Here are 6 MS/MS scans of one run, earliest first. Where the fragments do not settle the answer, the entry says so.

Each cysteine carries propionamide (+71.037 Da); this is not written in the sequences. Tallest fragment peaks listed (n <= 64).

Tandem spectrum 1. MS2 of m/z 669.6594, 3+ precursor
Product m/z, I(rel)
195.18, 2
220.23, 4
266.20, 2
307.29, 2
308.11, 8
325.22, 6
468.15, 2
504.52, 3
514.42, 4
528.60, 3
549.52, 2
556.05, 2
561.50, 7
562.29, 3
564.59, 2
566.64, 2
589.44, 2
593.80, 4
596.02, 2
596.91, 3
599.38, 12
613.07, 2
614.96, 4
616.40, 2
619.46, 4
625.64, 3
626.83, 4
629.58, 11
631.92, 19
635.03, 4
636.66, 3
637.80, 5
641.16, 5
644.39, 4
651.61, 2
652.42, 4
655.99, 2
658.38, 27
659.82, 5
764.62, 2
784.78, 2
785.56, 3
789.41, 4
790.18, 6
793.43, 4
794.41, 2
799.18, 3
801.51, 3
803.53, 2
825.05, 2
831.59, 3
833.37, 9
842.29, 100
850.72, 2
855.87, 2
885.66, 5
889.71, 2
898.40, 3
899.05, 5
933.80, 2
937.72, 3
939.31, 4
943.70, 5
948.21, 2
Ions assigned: y15++ at 842.29, y16+++ at 599.38, y17+++ at 631.92, b3 at 325.22, b3-NH3 at 308.11, y15-NH3++ or y15-H2O++ at 833.37
Call: NPLPSKETIEQEKQAGES with a sodium ion in place of a proton (+21.982 Da) (unlocalised)
Probability correct: 0.40

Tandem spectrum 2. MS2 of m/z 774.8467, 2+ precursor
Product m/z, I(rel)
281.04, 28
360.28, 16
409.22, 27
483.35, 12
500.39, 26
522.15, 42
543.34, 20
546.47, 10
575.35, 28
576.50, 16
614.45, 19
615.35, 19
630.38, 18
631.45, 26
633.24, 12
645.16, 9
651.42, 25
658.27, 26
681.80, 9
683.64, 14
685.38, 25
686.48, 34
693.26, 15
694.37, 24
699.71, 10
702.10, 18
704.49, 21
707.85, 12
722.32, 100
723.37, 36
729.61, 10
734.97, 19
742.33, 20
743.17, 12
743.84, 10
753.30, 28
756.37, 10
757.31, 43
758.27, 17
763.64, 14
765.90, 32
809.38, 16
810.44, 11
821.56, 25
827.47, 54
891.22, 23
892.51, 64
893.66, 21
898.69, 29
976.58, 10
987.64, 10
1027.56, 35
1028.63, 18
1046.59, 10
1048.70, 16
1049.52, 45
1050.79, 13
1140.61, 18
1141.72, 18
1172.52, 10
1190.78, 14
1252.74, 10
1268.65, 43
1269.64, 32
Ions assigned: y2 at 281.04, y3 at 409.22, y4 at 522.15, y5 at 651.42, y6 at 722.32, y9 at 1049.52, b5 at 500.39, b8 at 827.47, b9 at 898.69, b10 at 1027.56, b11 at 1140.61, b12 at 1268.65, y5-H2O at 633.24, b5-NH3 at 483.35, b8-H2O at 809.38, p-H2O++ at 765.90, y6 M+1 at 723.37, b10 M+1 at 1028.63, b12 M+1 at 1269.64
Call: SLGQNPTEAELQDM[Oxidation]
Probability correct: 0.90
Mods: oxidation on M14; Bond coverage: 6 of 13; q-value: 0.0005; Peptide ends: one end was not made by the enzyme

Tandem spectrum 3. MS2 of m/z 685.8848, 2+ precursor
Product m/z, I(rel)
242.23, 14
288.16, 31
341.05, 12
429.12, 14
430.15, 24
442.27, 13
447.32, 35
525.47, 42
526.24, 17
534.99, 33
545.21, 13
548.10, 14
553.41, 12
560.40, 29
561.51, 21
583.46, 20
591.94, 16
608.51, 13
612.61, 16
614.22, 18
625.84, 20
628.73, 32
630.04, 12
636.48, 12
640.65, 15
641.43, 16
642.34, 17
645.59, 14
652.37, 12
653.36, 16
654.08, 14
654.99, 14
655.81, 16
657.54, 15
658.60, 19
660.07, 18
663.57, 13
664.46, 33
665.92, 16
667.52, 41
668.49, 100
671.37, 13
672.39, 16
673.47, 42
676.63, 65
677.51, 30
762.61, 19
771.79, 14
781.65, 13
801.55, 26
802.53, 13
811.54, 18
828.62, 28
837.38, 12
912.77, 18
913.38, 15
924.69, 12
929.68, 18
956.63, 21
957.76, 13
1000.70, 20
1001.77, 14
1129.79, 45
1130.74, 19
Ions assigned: y4 at 447.32, y5 at 560.40, y6 at 673.47, y7 at 801.55, y8 at 929.68, y9 at 1000.70, y10 at 1129.79, b2 at 242.23, b4 at 442.27, b7 at 811.54, b8 at 924.69, b5-NH3 at 553.41, p-H2O++ at 676.63, y7 M+1 at 802.53, y9 M+1 at 1001.77, y10 M+1 at 1130.74
Call: LQEAQQILNVSK
Probability correct: 0.99
Mods: none; Bond coverage: 7 of 11; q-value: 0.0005; Peptide ends: one end was not made by the enzyme

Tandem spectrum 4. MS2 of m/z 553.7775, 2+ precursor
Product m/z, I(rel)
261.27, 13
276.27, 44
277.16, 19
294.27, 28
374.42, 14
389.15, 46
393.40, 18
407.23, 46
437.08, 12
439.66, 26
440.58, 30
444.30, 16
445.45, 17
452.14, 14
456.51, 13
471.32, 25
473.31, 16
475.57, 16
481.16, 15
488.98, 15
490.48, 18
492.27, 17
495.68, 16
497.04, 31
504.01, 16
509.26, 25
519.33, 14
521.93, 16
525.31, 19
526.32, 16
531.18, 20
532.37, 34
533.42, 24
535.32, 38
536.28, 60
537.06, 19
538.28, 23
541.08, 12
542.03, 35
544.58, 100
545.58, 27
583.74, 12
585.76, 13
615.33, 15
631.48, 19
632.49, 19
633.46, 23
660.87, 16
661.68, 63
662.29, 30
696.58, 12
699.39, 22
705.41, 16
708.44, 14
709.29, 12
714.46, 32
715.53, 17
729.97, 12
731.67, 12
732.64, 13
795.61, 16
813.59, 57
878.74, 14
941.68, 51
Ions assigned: y2 at 294.27, y3 at 393.40, y4 at 492.27, b5 at 471.32, b7 at 615.33, b8 at 714.46, b9 at 813.59, b10 at 941.68, y2-H2O at 276.27, p-H2O++ at 544.58, b8 M+1 at 715.53
Call: VAGQDGSVVQF
Probability correct: 0.99
Mods: none; Bond coverage: 5 of 10; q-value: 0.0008; Peptide ends: one end was not made by the enzyme

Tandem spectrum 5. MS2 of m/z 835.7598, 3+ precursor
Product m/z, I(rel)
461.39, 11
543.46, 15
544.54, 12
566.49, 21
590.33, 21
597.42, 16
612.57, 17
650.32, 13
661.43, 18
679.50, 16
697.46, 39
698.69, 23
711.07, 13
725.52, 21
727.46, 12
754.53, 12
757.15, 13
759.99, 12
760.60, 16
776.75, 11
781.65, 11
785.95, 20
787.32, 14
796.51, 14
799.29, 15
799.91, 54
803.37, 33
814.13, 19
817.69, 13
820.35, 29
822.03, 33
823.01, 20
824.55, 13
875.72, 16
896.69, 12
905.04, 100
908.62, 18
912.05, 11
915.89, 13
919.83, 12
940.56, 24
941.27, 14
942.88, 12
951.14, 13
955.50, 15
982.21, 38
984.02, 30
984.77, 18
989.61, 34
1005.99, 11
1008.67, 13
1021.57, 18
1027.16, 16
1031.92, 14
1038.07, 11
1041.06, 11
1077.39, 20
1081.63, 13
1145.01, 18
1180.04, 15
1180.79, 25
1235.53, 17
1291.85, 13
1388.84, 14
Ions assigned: y3 at 461.39, y4 at 590.33, y5 at 661.43, y6 at 760.60, y8 at 989.61, y16++ at 905.04, y17++ at 940.56, y18++ at 984.02, b7 at 697.46, b9 at 908.62, b22++ at 1180.04, b7-H2O at 679.50
Call: IQALLSAPNPDDPLANDVAEQWK
Probability correct: 0.99
Mods: none; Bond coverage: 10 of 22; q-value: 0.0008; Peptide ends: one end was not made by the enzyme

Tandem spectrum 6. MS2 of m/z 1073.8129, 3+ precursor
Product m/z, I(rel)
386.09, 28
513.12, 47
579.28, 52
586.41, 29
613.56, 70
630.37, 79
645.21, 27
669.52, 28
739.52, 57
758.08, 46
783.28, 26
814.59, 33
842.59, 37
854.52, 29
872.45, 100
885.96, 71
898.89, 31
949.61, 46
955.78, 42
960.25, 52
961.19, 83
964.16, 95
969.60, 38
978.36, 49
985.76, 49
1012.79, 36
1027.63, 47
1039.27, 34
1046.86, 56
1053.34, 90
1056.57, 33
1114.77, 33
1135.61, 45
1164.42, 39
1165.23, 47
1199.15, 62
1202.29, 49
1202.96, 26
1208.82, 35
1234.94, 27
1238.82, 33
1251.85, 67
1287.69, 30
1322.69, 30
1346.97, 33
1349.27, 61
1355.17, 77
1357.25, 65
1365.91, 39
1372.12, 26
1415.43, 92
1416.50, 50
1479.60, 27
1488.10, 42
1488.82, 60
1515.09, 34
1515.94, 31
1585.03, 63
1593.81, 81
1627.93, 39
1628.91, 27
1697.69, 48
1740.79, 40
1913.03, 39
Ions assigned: y9 at 949.61, y11 at 1135.61, b4 at 386.09, b10 at 1027.63, b15 at 1627.93, b15++ at 814.59, b18++ at 985.76, b22++ at 1164.42, b26++ at 1357.25, b28++ at 1488.10, b28-H2O++ or b28-NH3++ at 1479.60, b15 M+1 at 1628.91
Call: SLGQNPTEAELQDMINEVDADGNGTIDFPE
Probability correct: 0.90
Mods: none; Bond coverage: 9 of 29; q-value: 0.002; Peptide ends: one end was not made by the enzyme

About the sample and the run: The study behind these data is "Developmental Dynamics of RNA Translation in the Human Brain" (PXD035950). The sample was prepared from Homo sapiens. Conditions of this sample: material: neurons. Peptides were generated by digestion with trypsin. The peptide ions were fragmented by CID; the mass spectrometer was LTQ Orbitrap Velos. Fragments were measured at unit resolution, so match them within 0.5 m/z.